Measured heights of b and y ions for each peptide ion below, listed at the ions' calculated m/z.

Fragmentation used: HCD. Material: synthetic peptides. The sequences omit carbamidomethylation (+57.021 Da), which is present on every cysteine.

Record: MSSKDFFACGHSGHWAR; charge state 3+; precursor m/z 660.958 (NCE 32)
175.12 Th, 59 "y1"
219.08 Th, 20 "b2"
246.16 Th, 13 "y2"
357.18 Th, 10 "y6++"
425.71 Th, 23 "y7++"
432.24 Th, 25 "y3"
454.22 Th, 15 "y8++"
534.23 Th, 35 "y9++"
549.23 Th, 9 "b5"
569.29 Th, 20 "y4"
569.75 Th, 30 "y10++"
626.32 Th, 62 "y5"
643.29 Th, 58 "y11++"
696.30 Th, 11 "b6"
713.35 Th, 100 "y6"
716.82 Th, 58 "y12++"
774.33 Th, 84 "y13++"
838.38 Th, 33 "y14++"
850.41 Th, 19 "y7"
881.90 Th, 42 "y15++"
907.43 Th, 55 "y8"
925.41 Th, 41 "y16++"
1067.46 Th, 35 "y9"
1138.50 Th, 44 "y10"

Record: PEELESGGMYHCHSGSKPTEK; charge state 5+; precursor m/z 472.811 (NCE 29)
147.11 Th, 13 "y1"
227.10 Th, 32 "b2"
237.63 Th, 9 "y4++"
276.16 Th, 3 "y2"
301.68 Th, 1 "y5++"
356.15 Th, 90 "b3"
373.71 Th, 2 "y7++"
377.20 Th, 4 "y3"
377.51 Th, 3 "y10+++"
417.22 Th, 12 "y8++"
423.20 Th, 12 "y11+++"
469.23 Th, 100 "b4"
474.26 Th, 22 "y4"
477.55 Th, 34 "y12+++"
485.75 Th, 5 "y9++"
521.23 Th, 17 "y13+++"
540.24 Th, 55 "y14+++"
559.25 Th, 94 "y15+++"
565.77 Th, 21 "y10++"
588.26 Th, 86 "y16+++"
598.27 Th, 24 "b5"
631.27 Th, 3 "y17+++"
634.30 Th, 26 "y11++"
689.38 Th, 2 "y6"
715.83 Th, 22 "y12++"
746.40 Th, 9 "y7"
781.35 Th, 6 "y13++"
809.86 Th, 10 "y14++"
833.44 Th, 9 "y8"
838.37 Th, 5 "y15++"
970.50 Th, 3 "y9"
1130.53 Th, 2 "y10"

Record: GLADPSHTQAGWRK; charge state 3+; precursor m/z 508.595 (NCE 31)
147.11 Th, 10 "y1"
171.11 Th, 23 "b2"
242.15 Th, 5 "b3"
357.18 Th, 1 "b4"
492.26 Th, 13 "y8++"
535.78 Th, 8 "y9++"
546.31 Th, 6 "y4"
584.30 Th, 100 "y10++"
617.35 Th, 5 "y5"
641.82 Th, 19 "y11++"
677.34 Th, 43 "y12++"
745.41 Th, 8 "y6"
846.46 Th, 14 "y7"
983.52 Th, 3 "y8"
1070.55 Th, 2 "y9"

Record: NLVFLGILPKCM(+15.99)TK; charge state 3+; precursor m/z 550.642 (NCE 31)
147.11 Th, 3 "y1"
228.13 Th, 43 "b2"
327.20 Th, 23 "b3"
390.69 Th, 12 "y6++"
395.20 Th, 2 "y3"
447.23 Th, 9 "y7++"
503.77 Th, 3 "y8++"
532.29 Th, 38 "y9++"
555.23 Th, 6 "y4"
588.83 Th, 46 "y10++"
662.36 Th, 100 "y11++"
683.32 Th, 4 "y5"
711.90 Th, 93 "y12++"
768.44 Th, 4 "y13++"
780.37 Th, 85 "y6"
893.46 Th, 33 "y7"
1006.54 Th, 5 "y8"
1063.56 Th, 26 "y9"
1176.65 Th, 8 "y10"